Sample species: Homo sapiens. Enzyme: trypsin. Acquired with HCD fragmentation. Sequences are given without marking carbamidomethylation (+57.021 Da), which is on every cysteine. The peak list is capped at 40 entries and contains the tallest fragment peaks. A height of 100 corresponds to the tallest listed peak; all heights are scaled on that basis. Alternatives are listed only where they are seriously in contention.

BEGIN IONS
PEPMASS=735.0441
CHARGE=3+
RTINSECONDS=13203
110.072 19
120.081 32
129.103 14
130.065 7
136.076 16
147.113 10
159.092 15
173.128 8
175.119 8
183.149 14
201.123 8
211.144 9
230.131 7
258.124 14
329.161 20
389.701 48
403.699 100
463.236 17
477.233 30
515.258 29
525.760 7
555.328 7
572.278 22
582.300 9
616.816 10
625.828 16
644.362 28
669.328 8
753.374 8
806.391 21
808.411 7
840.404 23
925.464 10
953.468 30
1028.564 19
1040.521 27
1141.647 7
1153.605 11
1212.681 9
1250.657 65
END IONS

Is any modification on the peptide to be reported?
No, none.

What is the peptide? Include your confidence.
RSGVDGPHFPLSLSTCLFGR [99%]

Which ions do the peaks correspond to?
y1 175.119; y6 753.374; y7 840.404; y9 1040.521; y10 1153.605; y11 1250.657; b5 515.258; b6 572.278; b7 669.328; b8 806.391; b8++ 403.699; b9 953.468; b9++ 477.233; b10++ 525.760; b11++ 582.300; b12-H2O++ 616.816; a9 925.464; int. LS-CO 173.128; int. PL-CO 183.149; int. LS 201.123; int. PL 211.144; imm(H) 110.072; imm(F) 120.081

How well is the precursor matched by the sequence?
m/z calculated: 735.0407. Resulting error: +4.6 ppm.

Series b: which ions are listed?
b5, b6, b7, b8, b9, b10 and b11.

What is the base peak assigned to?
Ion b8++ is the peak at m/z 403.699: the first 8 residues (RSGVDGPH), charge 2+.

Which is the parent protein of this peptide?
Proliferation marker protein Ki-67 (MKI67, P46013), residues 12 to 31.